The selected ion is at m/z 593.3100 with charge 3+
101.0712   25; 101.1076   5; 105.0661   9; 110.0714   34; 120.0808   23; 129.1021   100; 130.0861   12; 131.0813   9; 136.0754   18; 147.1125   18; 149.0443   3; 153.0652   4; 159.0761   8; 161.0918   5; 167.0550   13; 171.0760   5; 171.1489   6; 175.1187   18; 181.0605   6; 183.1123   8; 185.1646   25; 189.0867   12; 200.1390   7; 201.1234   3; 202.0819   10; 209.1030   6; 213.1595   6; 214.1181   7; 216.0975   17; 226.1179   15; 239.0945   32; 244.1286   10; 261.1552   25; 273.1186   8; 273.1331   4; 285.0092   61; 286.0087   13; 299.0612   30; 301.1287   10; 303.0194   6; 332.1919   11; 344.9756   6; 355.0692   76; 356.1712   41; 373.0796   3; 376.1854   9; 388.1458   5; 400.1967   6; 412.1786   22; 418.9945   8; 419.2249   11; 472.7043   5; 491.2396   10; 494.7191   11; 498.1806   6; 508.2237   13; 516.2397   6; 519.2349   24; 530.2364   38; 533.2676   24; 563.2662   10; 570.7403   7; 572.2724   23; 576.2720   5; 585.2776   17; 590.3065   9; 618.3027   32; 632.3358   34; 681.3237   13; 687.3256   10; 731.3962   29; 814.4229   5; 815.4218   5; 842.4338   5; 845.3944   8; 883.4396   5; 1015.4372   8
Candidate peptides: {"FAHYVITSQVVNSANK": 0.99}
Modified residues: none
Calculated monoisotopic mass: 1776.9159 Da
Backbone bonds with an ion: 9 of 15
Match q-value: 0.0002
Observed mass: 1776.908 Da
Fragment assignments: 129.10 (y1-H2O), 356.17 (b3), 632.34 (y6), 110.07 (imm(H)), 618.30 (b5), 261.16 (y2), 101.07 (imm(Q)), 519.23 (b4), 533.27 (y5), 120.08 (imm(F)), 147.11 (y1), 136.08 (imm(Y)), 130.09 (y1-NH3), 419.22 (y4), 332.19 (y3), 244.13 (y2-NH3), 491.24 (a4), 590.31 (a5), 131.08 (y2(2+)), 273.12 (int(NSA)), 516.24 (y5-NH3), 400.20 (int(HYV)), 842.43 (y8-NH3), 101.11 (imm(K)), 814.42 (b7-H2O)

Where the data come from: Origin (species): Rattus norvegicus. Conditions of this sample: method: nanoLC-MS/MS, data-dependent acquisition, label-free. Digestion: trypsin.